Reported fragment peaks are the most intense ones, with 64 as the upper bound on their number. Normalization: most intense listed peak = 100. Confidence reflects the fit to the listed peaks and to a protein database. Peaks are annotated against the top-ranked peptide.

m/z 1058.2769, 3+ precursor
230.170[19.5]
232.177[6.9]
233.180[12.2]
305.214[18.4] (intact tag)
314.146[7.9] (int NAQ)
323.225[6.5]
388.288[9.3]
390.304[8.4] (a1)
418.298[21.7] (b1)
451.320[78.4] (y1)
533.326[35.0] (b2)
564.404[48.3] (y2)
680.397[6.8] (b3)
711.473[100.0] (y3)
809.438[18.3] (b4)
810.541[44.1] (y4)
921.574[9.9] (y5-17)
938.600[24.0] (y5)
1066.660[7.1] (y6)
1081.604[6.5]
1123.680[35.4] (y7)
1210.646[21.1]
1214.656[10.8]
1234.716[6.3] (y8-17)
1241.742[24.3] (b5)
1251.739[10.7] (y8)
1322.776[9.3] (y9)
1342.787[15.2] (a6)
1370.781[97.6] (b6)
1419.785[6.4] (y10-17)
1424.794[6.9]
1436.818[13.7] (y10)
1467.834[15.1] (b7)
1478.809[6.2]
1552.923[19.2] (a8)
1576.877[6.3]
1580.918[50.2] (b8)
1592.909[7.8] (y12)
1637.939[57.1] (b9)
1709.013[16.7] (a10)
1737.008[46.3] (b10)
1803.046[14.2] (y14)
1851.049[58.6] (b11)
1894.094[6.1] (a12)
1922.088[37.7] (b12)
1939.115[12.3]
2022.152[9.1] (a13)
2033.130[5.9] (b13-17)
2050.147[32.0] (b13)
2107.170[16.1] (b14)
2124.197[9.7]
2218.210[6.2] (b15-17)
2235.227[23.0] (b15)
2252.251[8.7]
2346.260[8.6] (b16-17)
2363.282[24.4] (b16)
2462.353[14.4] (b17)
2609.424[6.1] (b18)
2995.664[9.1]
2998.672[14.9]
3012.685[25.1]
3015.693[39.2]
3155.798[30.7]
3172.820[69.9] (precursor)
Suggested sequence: (+304.21)-IDFEK(+304.21)EPLGVNAQGQQVFLK(+304.21)
Est. probability: 0.99
Mods: a TMTpro tag on the N-terminus, a TMTpro tag on K5 and a TMTpro tag on K20 | Elemental formula: C127[13C]21H237N29[15N]6O40 | Calculated monoisotopic mass: 3171.8114 Da | Precursor mass error: -0.8 ppm | Intensity explained: 82% | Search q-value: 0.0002 | Protein match: Cytoplasmic aconitate hydratase (Aco1, Q63270) | Measured neutral mass: 3171.809 Da

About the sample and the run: The sample was prepared from Rattus norvegicus. Experimental condition: material: hippocampus; time: aged (70 weeks old at start); tmt mix: ethanol gavage and water gavage rats; fraction: 9. The sample was digested using trypsin. Data acquired on Q Exactive HF.